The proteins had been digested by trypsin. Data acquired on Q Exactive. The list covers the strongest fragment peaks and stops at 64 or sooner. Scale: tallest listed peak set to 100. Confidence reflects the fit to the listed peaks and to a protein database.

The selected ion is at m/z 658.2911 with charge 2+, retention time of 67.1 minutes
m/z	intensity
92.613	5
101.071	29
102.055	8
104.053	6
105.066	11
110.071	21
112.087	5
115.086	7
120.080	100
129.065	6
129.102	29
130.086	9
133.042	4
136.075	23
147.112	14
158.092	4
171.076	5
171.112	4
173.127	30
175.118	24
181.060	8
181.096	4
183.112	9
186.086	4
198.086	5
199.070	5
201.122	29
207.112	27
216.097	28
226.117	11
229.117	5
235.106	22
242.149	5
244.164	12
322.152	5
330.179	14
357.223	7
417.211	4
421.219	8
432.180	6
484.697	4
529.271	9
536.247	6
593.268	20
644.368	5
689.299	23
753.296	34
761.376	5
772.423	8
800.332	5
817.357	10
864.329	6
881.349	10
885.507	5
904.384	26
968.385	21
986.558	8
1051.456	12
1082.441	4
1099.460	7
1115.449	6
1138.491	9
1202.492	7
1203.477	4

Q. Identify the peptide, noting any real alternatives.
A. ISFSQC[Carbamidomethyl]GDVM[Oxidation]R
Certainty: high, 99%

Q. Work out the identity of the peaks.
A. 101.071 -> imm(Q) | 104.053 -> imm(M) | 112.087 -> imm(R-17) | 120.080 -> imm(F) | 133.042 -> imm(C(cam)) | 158.092 -> y1-17 | 173.127 -> a2 | 175.118 -> y1 | 183.112 -> b2-18 | 198.086 -> int SQ-18 | 201.122 -> b2 | 207.112 -> int SF-28 | 216.097 -> int SQ | 235.106 -> int SF | 322.152 -> y2 | 330.179 -> b3-18 | 357.223 -> y3-64 | 417.211 -> b4-18 | 421.219 -> y3 | 432.180 -> y7-18^2 | 484.697 -> y8^2 | 529.271 -> y5-64 | 536.247 -> y4 | 593.268 -> y5 | 689.299 -> y6-64 | 753.296 -> y6 | 817.357 -> y7-64 | 864.329 -> y7-17 | 881.349 -> y7 | 904.384 -> y8-64 | 968.385 -> y8 | 1051.456 -> y9-64 | 1115.449 -> y9 | 1138.491 -> y10-64 | 1202.492 -> y10

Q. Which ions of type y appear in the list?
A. y1, y2, y3, y4, y5, y6, y7, y8, y9 and y10.

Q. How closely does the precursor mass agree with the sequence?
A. Referenced to the computed m/z of 658.2921, the error is -1.5 ppm.

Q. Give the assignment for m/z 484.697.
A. Assignment for m/z 484.697: y8^2, i.e. the last 8 residues (SQCGDVMR), charge 2+.

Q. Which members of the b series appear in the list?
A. b2.